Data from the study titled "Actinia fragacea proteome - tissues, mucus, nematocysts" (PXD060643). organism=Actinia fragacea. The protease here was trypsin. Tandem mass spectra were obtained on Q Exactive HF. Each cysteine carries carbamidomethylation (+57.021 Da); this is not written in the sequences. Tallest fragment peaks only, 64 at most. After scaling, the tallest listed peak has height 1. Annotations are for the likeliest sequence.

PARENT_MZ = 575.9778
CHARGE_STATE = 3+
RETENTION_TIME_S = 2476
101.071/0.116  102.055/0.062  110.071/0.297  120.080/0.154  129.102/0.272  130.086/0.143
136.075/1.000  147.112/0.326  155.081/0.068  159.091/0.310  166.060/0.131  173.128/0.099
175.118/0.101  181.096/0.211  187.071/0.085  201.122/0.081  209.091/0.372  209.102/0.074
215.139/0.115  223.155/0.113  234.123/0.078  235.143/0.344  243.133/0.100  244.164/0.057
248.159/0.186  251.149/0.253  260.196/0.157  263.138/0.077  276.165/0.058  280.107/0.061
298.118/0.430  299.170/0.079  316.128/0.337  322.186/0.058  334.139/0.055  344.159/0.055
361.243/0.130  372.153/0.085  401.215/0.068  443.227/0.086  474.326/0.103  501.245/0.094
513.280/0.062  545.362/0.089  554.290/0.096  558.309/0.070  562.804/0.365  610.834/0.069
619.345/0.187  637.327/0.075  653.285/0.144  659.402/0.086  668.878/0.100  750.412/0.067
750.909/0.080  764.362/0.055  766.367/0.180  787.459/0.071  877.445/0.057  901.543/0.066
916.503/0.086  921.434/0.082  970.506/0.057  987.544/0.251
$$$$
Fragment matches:
- y1+, 147.112
- y2+, 248.159
- y3+, 361.243
- y4+, 474.326
- y5+, 545.362
- y6+, 659.402
- y7+, 787.459
- y8+, 916.503
- y9+, 987.544
- y10++, 562.804
- y11++, 619.345
- y12++, 668.878
- y13++, 750.412
- y1-H2O+, 129.102
- y1-NH3+, 130.086
- y10-NH3++, 554.290
- y11-NH3++, 610.834
- b2-H2O+, 209.091
- b3-H2O+, 372.153
- b8-H2O+, 921.434
- a1+, 102.055
- int. HA, 209.102
- int. LT, 215.139
- int. IH-CO, 223.155
- int. YV-CO, 235.143
- int. IH, 251.149
- int. YV, 263.138
- int. NAL, 299.170
- int. IHA, 322.186
- int. YVIH, 513.280
- immonium Q, 101.071
- immonium H, 110.071
- immonium Y, 136.075
- y13++ M+1, 750.909
Proposed peptide: EPYVIHAEQNALLTK (confidence 0.99)
Backbone bonds with an ion: 13 of 14
From protein: dCMP deaminase (LOC116286849, A0A6P8H1R2)
Position in protein: 394-408
Measured neutral mass: 1724.912 Da
Order not shown by the fragments: E1-P2